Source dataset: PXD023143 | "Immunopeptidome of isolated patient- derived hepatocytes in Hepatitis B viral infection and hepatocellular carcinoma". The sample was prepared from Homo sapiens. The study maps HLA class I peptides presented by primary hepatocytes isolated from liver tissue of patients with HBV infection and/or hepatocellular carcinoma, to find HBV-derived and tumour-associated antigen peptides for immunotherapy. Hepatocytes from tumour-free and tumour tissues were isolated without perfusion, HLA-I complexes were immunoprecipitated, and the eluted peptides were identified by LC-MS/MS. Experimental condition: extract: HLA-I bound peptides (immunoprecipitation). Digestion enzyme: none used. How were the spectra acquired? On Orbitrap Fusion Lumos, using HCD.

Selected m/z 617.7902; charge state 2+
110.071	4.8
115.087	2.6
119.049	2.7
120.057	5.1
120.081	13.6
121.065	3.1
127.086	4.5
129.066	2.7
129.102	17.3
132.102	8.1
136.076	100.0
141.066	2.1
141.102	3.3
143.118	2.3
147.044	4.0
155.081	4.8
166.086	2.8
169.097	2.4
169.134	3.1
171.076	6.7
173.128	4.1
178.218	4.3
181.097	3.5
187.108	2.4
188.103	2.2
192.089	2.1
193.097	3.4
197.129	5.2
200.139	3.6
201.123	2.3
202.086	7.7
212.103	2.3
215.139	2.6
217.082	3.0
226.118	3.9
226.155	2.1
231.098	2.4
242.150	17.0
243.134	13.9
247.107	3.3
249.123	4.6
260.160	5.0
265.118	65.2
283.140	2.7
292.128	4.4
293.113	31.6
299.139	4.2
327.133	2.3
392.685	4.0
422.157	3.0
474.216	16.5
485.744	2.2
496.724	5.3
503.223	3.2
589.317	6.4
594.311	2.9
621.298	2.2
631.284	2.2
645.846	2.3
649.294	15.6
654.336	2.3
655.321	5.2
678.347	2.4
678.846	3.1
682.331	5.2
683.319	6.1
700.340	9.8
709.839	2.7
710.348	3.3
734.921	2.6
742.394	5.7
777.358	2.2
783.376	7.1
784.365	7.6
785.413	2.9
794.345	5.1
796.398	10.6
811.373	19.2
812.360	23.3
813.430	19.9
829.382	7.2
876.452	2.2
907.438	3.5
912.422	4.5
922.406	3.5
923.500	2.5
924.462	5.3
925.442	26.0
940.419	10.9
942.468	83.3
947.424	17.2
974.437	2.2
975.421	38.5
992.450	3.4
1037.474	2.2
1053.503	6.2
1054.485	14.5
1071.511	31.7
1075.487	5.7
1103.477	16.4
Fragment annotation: 132.102 -> y1; 260.160 -> y2; 742.394 -> y5; 813.430 -> y6; 942.468 -> y7; 1071.511 -> y8; 293.113 -> b2; 422.157 -> b3; 649.294 -> b5; 812.360 -> b6; 975.421 -> b7; 1103.477 -> b8; 242.150 -> y2-H2O; 243.134 -> y2-NH3; 796.398 -> y6-NH3; 924.462 -> y7-H2O; 925.442 -> y7-NH3; 1053.503 -> y8-H2O; 1054.485 -> y8-NH3; 631.284 -> b5-H2O; 794.345 -> b6-H2O; 265.118 -> a2; 621.298 -> a5; 784.365 -> a6; 947.424 -> a7; 1075.487 -> a8; 292.128 -> internal YQ; 299.139 -> internal YY-CO; 327.133 -> internal YY; 136.076 -> Imm-Y
Best match: YEEARYYQL (confidence 99%)
Theoretical neutral mass: 1233.5666 Da
Mass error: -0.6 ppm
Bonds covered: 8 of 8
Source protein: BTB/POZ domain-containing protein KCTD15 (KCTD15, Q96SI1)